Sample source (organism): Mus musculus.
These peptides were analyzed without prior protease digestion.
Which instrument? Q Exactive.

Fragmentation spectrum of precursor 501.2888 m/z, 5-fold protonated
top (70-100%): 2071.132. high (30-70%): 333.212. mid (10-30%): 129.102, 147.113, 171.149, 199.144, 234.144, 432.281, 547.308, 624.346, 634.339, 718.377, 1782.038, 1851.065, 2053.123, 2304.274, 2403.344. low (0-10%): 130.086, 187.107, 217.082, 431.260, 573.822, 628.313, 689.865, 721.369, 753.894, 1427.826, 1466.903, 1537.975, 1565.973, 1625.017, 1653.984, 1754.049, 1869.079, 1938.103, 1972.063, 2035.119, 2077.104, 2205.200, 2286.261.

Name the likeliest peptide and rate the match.
VVVKKIETRDGKLVSESSDVVSK
Posterior probability: 99%
Not ruled out: nothing close

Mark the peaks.
2071.132 b19, 333.212 y3, 234.144 y2, 2053.123 b19-H2O, 129.102 y1-H2O, 2304.274 y21, 171.149 a2, 2403.344 y22, 547.308 y5, 634.339 y6, 1782.038 b16, 432.281 y4, 199.144 b2, 1851.065 b17-H2O, 147.113 y1, 721.369 y7, 1754.049 a16, 2077.104 y19, 1466.903 b13, 1938.103 b18-H2O, 1565.973 b14, 2286.261 y21-H2O, 1869.079 b17, 1537.975 a14, 2205.200 y20, 130.086 y1-NH3, 217.082 internal-SE, 187.107 internal-VS